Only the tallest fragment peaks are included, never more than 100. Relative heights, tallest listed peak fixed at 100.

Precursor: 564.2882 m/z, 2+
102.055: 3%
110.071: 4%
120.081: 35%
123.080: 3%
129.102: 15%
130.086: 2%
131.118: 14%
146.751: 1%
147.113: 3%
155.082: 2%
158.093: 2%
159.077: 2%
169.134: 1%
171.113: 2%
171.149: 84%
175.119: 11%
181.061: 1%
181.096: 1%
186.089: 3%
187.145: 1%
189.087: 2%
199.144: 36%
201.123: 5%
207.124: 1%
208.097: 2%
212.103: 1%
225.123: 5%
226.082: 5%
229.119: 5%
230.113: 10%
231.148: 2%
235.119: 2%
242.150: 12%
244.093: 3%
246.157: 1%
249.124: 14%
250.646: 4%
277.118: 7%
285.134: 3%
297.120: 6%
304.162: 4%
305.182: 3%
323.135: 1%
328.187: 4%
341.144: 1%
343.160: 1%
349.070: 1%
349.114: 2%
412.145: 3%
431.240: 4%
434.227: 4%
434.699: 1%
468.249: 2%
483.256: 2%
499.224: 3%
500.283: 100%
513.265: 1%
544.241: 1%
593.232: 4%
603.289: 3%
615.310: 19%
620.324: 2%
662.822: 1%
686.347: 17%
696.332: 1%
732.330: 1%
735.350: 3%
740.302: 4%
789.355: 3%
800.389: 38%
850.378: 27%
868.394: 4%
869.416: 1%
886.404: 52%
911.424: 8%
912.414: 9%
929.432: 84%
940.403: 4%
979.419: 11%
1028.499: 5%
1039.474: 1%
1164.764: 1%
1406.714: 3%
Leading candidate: VVENADPVER
Certainty: 0.99
Mods: none; Molecular formula: C47H78N14O18; Precursor error: -0.0 ppm; Backbone bonds with an ion: 8 of 9; From protein: Nuclear pore complex protein Nup205a (NbNup205a, W6JJD5); Position in protein: 569-578
Peak labels: 500.283 (y4) | 171.149 (a2) | 929.432 (y8) | 800.389 (y7) | 199.144 (b2) | 615.310 (y5) | 686.347 (y6) | 175.119 (y1) | 912.414 (y8-NH3) | 911.424 (y8-H2O) | 229.119 (int VE) | 201.123 (int VE-CO) | 226.082 (int EN-H2O) | 1028.499 (y9) | 328.187 (b3) | 304.162 (y2) | 244.093 (int EN) | 102.055 (imm(E)) | 186.089 (int NA) | 483.256 (y4-NH3) | 158.093 (y1-NH3) | 513.265 (b5) | 343.160 (int VEN)

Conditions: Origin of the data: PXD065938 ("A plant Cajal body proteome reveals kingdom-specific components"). Taxonomy: Nicotiana benthamiana. Sample conditions: material: leaf nuclear fractions and isolated Cajal bodies; extract: fluorescence-activated sorted nuclei and particles, crosslink reversed; method: label-free, Orbitrap Exploris 480, top20 HCD; pooled peak list. The enzyme used for digestion was trypsin. Charge deconvolution was applied to those fragments whose charge was readable.